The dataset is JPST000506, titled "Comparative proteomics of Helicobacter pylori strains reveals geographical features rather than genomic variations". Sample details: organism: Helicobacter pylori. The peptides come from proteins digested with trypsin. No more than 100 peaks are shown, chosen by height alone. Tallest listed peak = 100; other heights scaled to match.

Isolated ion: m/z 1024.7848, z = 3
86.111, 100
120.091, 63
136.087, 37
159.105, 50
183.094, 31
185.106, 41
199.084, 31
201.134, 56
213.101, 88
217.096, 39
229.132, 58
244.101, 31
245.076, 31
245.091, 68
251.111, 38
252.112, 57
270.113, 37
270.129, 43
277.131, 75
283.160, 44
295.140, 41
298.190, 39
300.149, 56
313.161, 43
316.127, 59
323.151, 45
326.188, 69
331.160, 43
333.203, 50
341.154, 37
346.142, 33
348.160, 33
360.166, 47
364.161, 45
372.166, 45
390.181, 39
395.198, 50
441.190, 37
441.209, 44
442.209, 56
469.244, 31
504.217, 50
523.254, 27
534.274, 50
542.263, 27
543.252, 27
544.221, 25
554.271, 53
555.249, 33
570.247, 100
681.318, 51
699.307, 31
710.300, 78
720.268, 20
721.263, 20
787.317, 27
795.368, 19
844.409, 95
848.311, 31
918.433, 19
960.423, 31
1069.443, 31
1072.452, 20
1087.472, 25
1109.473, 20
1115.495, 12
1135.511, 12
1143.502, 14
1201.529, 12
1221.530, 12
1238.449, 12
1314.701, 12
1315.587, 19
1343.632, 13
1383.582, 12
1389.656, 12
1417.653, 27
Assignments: 333.203 -> y2, 534.274 -> y4, 681.318 -> y5, 844.409 -> y6, 1087.472 -> y8, 1315.587 -> y10, 1109.473 -> b10, 1069.443 -> y8-H2O, 270.113 -> b3-H2O, 341.154 -> b4-H2O, 504.217 -> b5-H2O
Best hit: EASAYFPDIDEASLFTDLQDYFNSWK (90%)
PTMs: none
Chemical formula: C142H194N30O47
Cleavages seen: 7 of 25
Precursor neutral mass: 3071.333 Da